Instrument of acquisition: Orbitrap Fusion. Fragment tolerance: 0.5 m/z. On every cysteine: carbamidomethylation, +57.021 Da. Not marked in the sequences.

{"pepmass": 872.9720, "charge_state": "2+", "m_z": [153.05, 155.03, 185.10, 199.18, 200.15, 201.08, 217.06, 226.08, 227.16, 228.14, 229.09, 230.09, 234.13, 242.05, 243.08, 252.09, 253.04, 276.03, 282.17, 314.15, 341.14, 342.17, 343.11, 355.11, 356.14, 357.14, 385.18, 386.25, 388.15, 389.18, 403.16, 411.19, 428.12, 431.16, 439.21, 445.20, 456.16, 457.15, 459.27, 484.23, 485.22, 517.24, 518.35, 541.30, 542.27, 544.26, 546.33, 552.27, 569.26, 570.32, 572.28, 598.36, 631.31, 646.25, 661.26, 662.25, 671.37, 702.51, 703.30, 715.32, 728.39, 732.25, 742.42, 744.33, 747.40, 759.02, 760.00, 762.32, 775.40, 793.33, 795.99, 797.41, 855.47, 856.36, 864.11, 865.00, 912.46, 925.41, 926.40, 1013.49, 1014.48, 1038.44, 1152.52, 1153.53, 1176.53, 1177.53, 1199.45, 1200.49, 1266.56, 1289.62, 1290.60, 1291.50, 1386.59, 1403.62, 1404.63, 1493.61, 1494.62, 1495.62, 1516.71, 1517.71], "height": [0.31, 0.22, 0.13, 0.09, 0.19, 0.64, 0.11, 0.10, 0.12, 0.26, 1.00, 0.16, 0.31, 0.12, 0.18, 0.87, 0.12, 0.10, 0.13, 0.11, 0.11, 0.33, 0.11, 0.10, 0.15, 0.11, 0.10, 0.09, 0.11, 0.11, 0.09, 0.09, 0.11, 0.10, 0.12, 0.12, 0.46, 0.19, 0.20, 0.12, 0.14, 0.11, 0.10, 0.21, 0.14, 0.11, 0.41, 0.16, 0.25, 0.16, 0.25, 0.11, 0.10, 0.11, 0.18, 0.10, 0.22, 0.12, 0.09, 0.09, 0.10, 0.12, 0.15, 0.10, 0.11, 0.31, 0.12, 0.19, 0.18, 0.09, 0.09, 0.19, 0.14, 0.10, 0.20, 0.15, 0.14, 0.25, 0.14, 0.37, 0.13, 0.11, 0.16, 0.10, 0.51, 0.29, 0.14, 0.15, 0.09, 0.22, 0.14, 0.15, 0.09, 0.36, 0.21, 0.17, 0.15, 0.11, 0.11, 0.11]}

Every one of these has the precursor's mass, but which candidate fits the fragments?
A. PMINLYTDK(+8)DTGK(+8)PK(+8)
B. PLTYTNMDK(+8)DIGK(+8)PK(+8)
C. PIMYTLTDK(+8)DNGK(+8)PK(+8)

Candidate A.

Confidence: 0.99
Peak assignments: b2 at 229.09, y2 at 252.09, a2 at 201.08, y10 at 1176.53, b4 at 456.16, y5 at 546.33, y9 at 1013.49, y12 at 1403.62, b3 at 342.17, y13^2+ at 759.02, y2-H2O at 234.13, y10 isotope at 1177.53, b5 at 569.26, y11 at 1289.62, y1 at 155.03, y12 isotope at 1404.63, a5 at 541.30, precursor-H2O^2+ at 864.11, b4 isotope at 457.15, y7 at 797.41, y6 at 661.26, b13 at 1493.61, b5-NH3 at 552.27, b13 isotope at 1494.62, y8 at 912.46, y11 isotope at 1290.60, b10 at 1199.45, y9 isotope at 1014.48, y12^2+ at 702.51, y4 at 445.20, b4-NH3 at 439.21, b6 at 732.25, a4 at 428.12, y13 at 1516.71, a3 at 314.15, y3 at 388.15, y13 isotope at 1517.71, y6 isotope at 662.25, b6-NH3 at 715.32